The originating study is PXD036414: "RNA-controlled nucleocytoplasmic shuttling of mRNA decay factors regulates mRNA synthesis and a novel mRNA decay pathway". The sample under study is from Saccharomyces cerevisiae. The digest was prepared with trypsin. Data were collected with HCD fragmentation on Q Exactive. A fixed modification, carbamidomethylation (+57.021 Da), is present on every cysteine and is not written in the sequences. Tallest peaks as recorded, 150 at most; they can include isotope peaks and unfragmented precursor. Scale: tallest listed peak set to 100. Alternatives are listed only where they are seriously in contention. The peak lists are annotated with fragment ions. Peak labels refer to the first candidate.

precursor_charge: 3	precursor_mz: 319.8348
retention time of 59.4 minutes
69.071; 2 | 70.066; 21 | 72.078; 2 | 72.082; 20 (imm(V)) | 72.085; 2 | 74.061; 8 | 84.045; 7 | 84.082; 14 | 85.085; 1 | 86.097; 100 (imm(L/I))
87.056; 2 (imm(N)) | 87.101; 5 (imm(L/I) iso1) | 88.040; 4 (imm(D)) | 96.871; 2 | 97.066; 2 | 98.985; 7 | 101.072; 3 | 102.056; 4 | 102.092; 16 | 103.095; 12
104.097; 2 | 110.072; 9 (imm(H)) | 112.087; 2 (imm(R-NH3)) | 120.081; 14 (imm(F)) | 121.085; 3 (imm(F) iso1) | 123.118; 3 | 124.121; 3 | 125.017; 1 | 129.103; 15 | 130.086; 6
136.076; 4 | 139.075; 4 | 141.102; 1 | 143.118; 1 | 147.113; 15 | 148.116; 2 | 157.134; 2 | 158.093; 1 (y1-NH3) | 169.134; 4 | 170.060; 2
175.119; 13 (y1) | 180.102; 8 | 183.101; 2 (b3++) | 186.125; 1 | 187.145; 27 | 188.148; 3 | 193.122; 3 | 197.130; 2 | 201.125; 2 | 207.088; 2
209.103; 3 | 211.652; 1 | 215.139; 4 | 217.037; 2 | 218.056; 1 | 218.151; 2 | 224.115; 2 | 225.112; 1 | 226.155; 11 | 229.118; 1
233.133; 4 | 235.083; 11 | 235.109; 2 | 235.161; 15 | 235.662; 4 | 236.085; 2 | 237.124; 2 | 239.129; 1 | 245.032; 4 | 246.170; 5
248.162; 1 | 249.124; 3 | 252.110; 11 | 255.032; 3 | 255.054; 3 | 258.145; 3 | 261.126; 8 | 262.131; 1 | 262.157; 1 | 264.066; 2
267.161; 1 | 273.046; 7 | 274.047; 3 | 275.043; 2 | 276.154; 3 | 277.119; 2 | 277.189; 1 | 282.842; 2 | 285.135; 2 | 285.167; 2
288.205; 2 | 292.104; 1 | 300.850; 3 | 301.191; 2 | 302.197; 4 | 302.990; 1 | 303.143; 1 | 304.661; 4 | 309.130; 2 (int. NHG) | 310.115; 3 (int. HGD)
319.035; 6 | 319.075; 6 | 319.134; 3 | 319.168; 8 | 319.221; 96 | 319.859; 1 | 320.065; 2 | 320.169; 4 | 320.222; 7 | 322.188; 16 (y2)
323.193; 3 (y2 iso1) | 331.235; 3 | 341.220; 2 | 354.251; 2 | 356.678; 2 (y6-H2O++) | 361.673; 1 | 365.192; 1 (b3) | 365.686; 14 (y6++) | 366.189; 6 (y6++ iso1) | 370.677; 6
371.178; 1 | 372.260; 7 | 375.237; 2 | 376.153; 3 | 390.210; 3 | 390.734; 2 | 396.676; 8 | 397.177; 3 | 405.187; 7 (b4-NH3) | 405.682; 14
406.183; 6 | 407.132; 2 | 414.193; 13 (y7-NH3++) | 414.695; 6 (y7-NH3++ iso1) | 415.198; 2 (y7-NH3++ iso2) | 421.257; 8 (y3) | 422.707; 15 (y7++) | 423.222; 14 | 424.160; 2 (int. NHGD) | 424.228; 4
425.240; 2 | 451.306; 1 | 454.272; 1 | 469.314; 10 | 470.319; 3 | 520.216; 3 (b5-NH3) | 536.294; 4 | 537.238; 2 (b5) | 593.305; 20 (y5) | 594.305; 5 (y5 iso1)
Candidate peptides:
1. LNHGDVFR (prob. 99%)
Theoretical neutral mass: 956.4828 Da
Mass error: -0.3 ppm
Intensity explained: 33%
Bond coverage: 6 of 7
Taxon: Saccharomyces cerevisiae